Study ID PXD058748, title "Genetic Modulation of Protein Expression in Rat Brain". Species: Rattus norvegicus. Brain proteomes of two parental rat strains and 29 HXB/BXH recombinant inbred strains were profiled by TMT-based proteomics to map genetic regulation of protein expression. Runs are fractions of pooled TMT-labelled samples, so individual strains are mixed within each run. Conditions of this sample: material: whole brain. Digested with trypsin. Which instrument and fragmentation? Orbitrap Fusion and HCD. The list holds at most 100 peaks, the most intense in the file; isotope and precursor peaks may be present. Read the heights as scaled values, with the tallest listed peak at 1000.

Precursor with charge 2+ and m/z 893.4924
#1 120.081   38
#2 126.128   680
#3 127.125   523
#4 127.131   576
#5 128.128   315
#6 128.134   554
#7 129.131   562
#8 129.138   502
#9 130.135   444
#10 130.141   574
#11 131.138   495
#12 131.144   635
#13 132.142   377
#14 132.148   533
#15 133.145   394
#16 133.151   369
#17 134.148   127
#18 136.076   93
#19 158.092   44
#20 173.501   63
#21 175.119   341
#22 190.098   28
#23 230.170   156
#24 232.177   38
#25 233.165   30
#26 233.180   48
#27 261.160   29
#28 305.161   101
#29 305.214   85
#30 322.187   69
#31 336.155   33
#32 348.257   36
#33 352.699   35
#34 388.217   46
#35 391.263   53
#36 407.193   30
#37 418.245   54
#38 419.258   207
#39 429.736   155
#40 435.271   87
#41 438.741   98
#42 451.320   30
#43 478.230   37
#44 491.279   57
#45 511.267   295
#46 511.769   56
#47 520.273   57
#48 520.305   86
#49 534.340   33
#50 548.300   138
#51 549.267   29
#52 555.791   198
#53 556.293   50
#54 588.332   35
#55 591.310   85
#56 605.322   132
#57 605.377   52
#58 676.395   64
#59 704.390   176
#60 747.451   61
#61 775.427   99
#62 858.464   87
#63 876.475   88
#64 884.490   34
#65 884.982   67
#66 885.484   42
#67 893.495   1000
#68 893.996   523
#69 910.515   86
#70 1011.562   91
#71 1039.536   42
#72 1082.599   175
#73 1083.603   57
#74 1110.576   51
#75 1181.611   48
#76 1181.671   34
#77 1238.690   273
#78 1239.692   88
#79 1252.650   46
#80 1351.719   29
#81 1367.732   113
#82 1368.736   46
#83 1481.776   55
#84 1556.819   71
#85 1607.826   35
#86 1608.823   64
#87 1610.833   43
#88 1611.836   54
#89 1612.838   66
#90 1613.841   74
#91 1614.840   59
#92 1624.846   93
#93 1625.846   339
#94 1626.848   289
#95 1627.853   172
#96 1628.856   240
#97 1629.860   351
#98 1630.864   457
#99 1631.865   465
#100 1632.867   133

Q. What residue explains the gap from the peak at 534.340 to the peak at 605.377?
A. A difference of 71.037 is observed; it matches alanine (A), residue mass 71.037.

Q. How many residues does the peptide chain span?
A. Residue count: 14.

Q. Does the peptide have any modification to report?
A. Yes; a TMTpro tag on the N-terminus.

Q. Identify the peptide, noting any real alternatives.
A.
1. (+304.21)-NEGVATYAAAVLFR 0.99

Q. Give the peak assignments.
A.
mz,ion
120.081,imm(F)
126.128,reporter
127.125,reporter
127.131,reporter
128.128,reporter
128.134,reporter
129.131,reporter
129.138,reporter
130.135,reporter
130.141,reporter
131.138,reporter
131.144,reporter
132.142,reporter
132.148,reporter
133.145,reporter
133.151,reporter
134.148,reporter
136.076,imm(Y)
158.092,y1-NH3+
175.119,y1+
233.165,internal LF-CO
261.160,internal LF
305.161,y2-NH3+
305.214,cleaved tag
322.187,y2+
336.155,internal ATY
391.263,a1+
407.193,internal ATYA
418.245,y3-NH3+
419.258,b1+
435.271,y3+
520.305,a2+
534.340,y4+
548.300,b2+
605.322,b3+
605.377,y5+
676.395,a4+
704.390,b4+
747.451,y7+
775.427,b5+
858.464,b6-H2O+
876.475,b6+
884.490,prec-H2O++
884.982,prec-NH3++
885.484,prec-NH3++ isotope
893.495,prec++
893.996,prec++ isotope
910.515,y8+
1011.562,y9+
1039.536,b7+
1082.599,y10+
1083.603,y10+ isotope
1110.576,b8+
1181.611,b9+
1181.671,y11+
1238.690,y12+
1239.692,y12+ isotope
1252.650,b10+
1351.719,b11+
1367.732,y13+
1368.736,y13+ isotope

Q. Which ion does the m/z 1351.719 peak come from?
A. The identity of the m/z 1351.719 peak is b11+: the first 11 residues (NEGVATYAAAV), charge 1+.

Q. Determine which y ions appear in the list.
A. y1, y2, y3, y4, y5, y7, y8, y9, y10, y11, y12 and y13.

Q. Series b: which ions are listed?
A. b1, b2, b3, b4, b5, b6, b7, b8, b9, b10 and b11.

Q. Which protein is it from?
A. Catenin beta-1 (Ctnnb1, Q9WU82), residues 648 to 661.